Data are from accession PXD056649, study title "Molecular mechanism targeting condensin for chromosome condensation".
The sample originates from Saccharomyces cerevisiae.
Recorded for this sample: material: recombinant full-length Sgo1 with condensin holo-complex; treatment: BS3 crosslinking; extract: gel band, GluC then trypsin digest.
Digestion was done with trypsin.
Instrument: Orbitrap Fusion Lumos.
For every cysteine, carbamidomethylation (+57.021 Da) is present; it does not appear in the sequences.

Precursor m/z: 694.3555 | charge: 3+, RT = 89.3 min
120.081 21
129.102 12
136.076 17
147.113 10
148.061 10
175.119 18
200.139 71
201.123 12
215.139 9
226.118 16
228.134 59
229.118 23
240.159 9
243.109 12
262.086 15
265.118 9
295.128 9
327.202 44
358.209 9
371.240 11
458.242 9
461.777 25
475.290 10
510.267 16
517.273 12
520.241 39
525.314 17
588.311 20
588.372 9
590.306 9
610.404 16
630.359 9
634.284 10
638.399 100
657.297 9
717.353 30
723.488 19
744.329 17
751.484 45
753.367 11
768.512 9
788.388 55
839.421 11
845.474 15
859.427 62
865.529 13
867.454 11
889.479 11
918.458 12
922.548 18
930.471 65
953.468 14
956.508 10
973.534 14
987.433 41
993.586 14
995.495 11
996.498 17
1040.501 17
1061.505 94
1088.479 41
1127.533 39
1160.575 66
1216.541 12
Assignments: Imm-Y at 136.076, y7 at 845.474, y8 at 973.534, y1-18 at 129.102, y4 at 475.290, y1 at 147.113, y8-17 at 956.508, y5 at 588.372
Putative peptide: QLKDEYSLMQEQLTNLK [90%]
PTMs: none
Formula: C90H149N23O31S
Precursor mass error: -3.1 ppm
Matched intensity: 6%
Bond coverage: 5 of 16
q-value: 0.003
Protein: Regulatory protein SWI6 (SWI6, P09959)
Protein positions: 611-627
Order taken from the database: Q1-M9, E11-Q12, T14-L16